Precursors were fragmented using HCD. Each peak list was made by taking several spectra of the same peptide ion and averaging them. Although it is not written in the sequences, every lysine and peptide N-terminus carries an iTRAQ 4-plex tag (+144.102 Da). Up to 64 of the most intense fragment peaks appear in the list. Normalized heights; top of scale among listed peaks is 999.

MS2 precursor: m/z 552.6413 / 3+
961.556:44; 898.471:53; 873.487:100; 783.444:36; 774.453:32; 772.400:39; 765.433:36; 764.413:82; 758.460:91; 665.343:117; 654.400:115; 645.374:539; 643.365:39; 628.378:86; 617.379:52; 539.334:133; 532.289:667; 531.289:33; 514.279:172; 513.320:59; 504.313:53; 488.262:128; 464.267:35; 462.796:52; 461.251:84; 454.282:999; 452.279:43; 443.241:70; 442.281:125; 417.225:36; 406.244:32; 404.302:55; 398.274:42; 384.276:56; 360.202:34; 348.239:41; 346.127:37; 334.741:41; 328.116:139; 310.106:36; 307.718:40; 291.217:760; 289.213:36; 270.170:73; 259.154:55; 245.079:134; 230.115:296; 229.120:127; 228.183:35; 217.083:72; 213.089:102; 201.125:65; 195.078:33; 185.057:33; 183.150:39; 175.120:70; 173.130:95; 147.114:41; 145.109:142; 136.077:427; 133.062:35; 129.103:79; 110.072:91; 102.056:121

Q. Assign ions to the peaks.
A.
* 291.217 = y1 +K
* 454.282 = y2 +Y
* 654.400 = y4 +TV
* 783.444 = y5 +E
* 898.471 = y6 +D
* 259.154 = b1 +N
* 360.202 = b2 +T
* 461.251 = b3 +T
* 532.289 = b4 +A
* 645.374 = b5 +I
* 758.460 = b6 +I
* 873.487 = b7 +D
* 765.433 = y5-H2O
* 443.241 = b3-H2O
* 514.279 = b4-H2O
* 617.379 = a5
* 173.130 = int. TV-CO
* 201.125 = int. TV
* 217.083 = int. DE-CO
* 229.120 = int. ID
* 245.079 = int. DE
* 328.116 = int. DET-H2O
* 346.127 = int. DET
* 102.056 = immonium E
* 136.077 = immonium Y
* 145.109 = intact tag

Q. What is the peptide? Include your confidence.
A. NTTAIIDETVYK, very high, 99%

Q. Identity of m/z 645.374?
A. m/z 645.374: b5, the first 5 residues (NTTAI), charge 1+.

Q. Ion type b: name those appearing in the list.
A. b1, b2, b3, b4, b5, b6 and b7.